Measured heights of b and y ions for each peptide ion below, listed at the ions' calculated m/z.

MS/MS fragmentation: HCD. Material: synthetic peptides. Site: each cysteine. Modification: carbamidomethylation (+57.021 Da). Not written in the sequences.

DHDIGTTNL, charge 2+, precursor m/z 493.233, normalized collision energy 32
132.102 400 y1
246.145 209 y2
253.093 601 b2
320.140 20 b6^2+
347.193 23 y3
368.120 999 b3
481.204 641 b4
538.226 557 b5
639.273 369 b6
740.321 130 b7
854.364 139 b8

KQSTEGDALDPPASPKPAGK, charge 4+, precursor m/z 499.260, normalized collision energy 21
147.113 2 y1
257.161 6 b2
287.645 5 b5^2+
316.156 3 b6^2+
317.187 60 y10^3+
344.193 10 b3
355.529 31 y11^3+
372.224 4 y4
373.669 40 b7^2+
393.224 36 y12^3+
409.188 97 b8^2+
416.903 18 y13^3+
426.751 46 y9^2+
445.241 11 b4
455.245 3 y14^3+
465.730 45 b9^2+
474.253 4 y15^3+
475.277 999 y10^2+
523.243 65 b10^2+
532.790 585 y11^2+
574.283 40 b5
579.960 2 y18^3+
589.332 143 y12^2+
597.372 5 y6
624.851 40 y13^2+
631.305 16 b6
682.364 9 y14^2+
684.404 5 y7
710.875 15 y15^2+
746.332 110 b7
755.441 3 y8
817.369 267 b8
852.494 24 y9
930.453 14 b9
949.547 2 y10
1045.480 12 b10

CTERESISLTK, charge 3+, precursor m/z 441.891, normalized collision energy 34
147.113 999 y1
224.642 30 y4^2+
248.160 524 y2
338.640 33 b5^2+
361.245 145 y3
448.277 394 y4
467.272 109 y8^2+
531.793 123 y9^2+
582.317 119 y10^2+
763.304 218 b6
963.420 62 b8

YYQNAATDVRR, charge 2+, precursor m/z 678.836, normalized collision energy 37
175.119 999 y1
323.685 11 y5^2+
327.134 321 b2
331.220 52 y2
359.204 42 y6^2+
394.722 87 y7^2+
430.288 677 y3
451.744 100 y8^2+
455.193 179 b3
515.773 369 y9^2+
545.315 83 y4
569.235 54 b4
597.305 444 y10^2+
640.273 83 b5
646.363 98 y5
717.400 184 y6
788.437 123 y7
902.480 188 y8
927.384 13 b8
1030.539 102 y9
1182.554 68 b10

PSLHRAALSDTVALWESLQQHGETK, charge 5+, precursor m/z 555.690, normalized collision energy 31
147.113 234 y1
185.092 81 b2
248.160 187 y2
298.176 26 b3
367.209 46 b7^2+
377.203 20 y3
383.872 61 b11^3+
414.204 28 y7^2+
423.751 93 b8^2+
434.225 187 y4
435.235 55 b4
448.218 41 y11^3+
467.267 68 b9^2+
470.746 70 y8^2+
514.262 322 y9^2+
524.780 461 b10^2+
571.283 174 y5
575.304 999 b11^2+
576.297 224 y15^3+
578.783 321 y10^2+
591.336 36 b5
612.320 37 b17^3+
624.838 430 b12^2+
660.357 557 b13^2+
662.373 42 b6
671.823 489 y11^2+
699.342 115 y6
716.899 39 b14^2+
728.365 170 y12^2+
733.410 78 b7
735.387 26 b20^3+
763.884 60 y13^2+
827.401 92 y7
846.494 59 b8
940.485 68 y8
1027.517 195 y9
1048.553 58 b10
1149.601 48 b11
1156.559 104 y10
1342.639 33 y11

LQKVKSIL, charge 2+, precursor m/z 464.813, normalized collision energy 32
132.102 355 y1
242.150 558 b2
245.186 94 y2
299.208 20 b5^2+
332.218 25 y3
342.724 80 b6^2+
344.242 37 y6^2+
370.245 46 b3
399.266 428 b7^2+
408.271 122 y7^2+
460.313 383 y4
469.313 204 b4
559.381 270 y5
597.408 48 b5
684.440 227 b6
687.476 999 y6
797.524 135 b7
815.535 133 y7

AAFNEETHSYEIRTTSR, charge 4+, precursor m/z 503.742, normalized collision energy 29
143.081 166 b2
175.119 100 y1
367.219 221 y6^2+
417.214 57 y10^3+
450.897 64 y11^3+
493.911 28 y12^3+
513.272 33 y8^2+
536.925 150 y13^3+
556.788 163 y9^2+
574.940 582 y14^3+
623.962 999 y15^3+
625.318 196 y10^2+
647.641 312 y16^3+
675.842 254 y11^2+
740.363 224 y12^2+
804.884 265 y13^2+
861.906 89 y14^2+

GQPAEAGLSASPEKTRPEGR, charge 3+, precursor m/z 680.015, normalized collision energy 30
175.119 11 y1
186.087 253 b2
232.140 56 y2
283.140 18 b3
354.177 30 b4
422.243 23 y7^2+
458.236 21 y4
483.220 32 b5
535.291 35 y9^2+
554.257 22 b6
578.807 60 y10^2+
611.278 8 b7
614.326 115 y11^2+
614.337 115 y5
657.842 326 y12^2+
714.384 121 y13^2+
715.385 37 y6
724.362 14 b8
742.894 544 y14^2+
778.413 469 y15^2+
842.934 391 y16^2+
878.453 204 y17^2+
926.979 999 y18^2+

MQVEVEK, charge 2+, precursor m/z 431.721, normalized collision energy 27
147.113 232 y1
260.106 391 b2
276.155 152 y2
359.175 44 b3
366.200 29 y6^2+
375.224 168 y3
488.217 27 b4
504.266 195 y4
587.286 116 b5
603.335 999 y5
716.328 100 b6
731.393 397 y6

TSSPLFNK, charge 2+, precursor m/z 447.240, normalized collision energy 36
147.113 481 y1
189.087 364 b2
261.156 990 y2
261.158 990 y4^2+
309.684 453 y5^2+
408.224 999 y3
521.308 436 y4
618.361 900 y5
705.393 305 y6
792.425 114 y7

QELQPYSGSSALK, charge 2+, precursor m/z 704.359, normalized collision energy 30
147.113 35 y1
258.108 159 b2
260.197 29 y2
325.179 5 y7^2+
331.234 18 y3
371.193 163 b3
418.266 19 y4
455.237 78 y9^2+
499.251 48 b4
505.298 7 y5
562.320 54 y6
649.352 109 y7
812.415 60 y8
909.468 999 y9
1037.526 63 y10
1150.610 115 y11
1279.653 7 y12

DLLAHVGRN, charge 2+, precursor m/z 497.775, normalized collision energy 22
229.118 638 b2
289.162 28 y2
291.659 336 y5^2+
327.178 572 y6^2+
342.202 622 b3
346.183 489 y3
383.720 999 y7^2+
413.239 252 b4
431.748 418 b8^2+
440.262 559 y8^2+
445.252 594 y4
550.298 355 b5
582.311 988 y5
649.367 304 b6
653.348 955 y6
766.432 300 y7

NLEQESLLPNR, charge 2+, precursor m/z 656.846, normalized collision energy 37
175.119 215 y1
228.134 370 b2
289.162 29 y2
357.177 198 b3
386.215 999 y3
485.235 11 b4
499.299 345 y4
612.383 173 y5
614.278 17 b5
699.415 613 y6
828.457 476 y7
956.516 609 y8
1085.559 612 y9